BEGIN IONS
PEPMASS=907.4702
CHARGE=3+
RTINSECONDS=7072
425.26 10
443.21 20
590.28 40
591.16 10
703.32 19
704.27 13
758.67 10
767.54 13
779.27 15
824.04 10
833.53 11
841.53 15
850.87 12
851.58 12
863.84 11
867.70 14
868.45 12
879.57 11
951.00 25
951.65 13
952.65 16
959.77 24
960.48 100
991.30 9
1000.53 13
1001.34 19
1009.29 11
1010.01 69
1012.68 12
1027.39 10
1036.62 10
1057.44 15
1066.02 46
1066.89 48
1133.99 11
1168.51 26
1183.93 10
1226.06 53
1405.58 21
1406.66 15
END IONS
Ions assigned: 1405.58 = y12, 767.54 = y13²⁺, 824.04 = y14²⁺, 867.70 = y15²⁺, 960.48 = y18²⁺, 1010.01 = y19²⁺, 1066.02 = y20²⁺, 1168.51 = y22²⁺, 779.27 = y22³⁺, 1226.06 = y23²⁺, 443.21 = b4, 590.28 = b5, 1027.39 = b19²⁺, 1133.99 = b21²⁺, 863.84 = b24³⁺, 951.00 = y18-H2O²⁺, 1000.53 = y19-H2O²⁺, 425.26 = b4-H2O, 841.53 = b8-H2O, 703.32 = b6 or y12²⁺, 591.16 = b5+i, 1406.66 = y12+i
Likeliest peptide: (+42.01)-DIDGFLVGGASLKPEFHNIVNVHSL [90%]
PTMs: acetylation on the N-terminus; Formula: C124H190N32O37; Calculated monoisotopic mass: 2719.3970 Da; Mass error: -3.0 ppm; Explained intensity: 68%; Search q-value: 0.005; Protein: Triosephosphate isomerase (tpi1, P07669); Location: 225-249

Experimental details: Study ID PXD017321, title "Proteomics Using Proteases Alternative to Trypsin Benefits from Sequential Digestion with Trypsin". The sample originates from Schizosaccharomyces pombe OY26. Sample details: strain: oy26; material: whole cell lysate; extract: in-gel digest with AspN. Protease: Asp-N. The instrument in this experiment was LTQ Orbitrap Elite; ions were fragmented by CID. Fragment masses are of low resolution, good to about 0.5 m/z.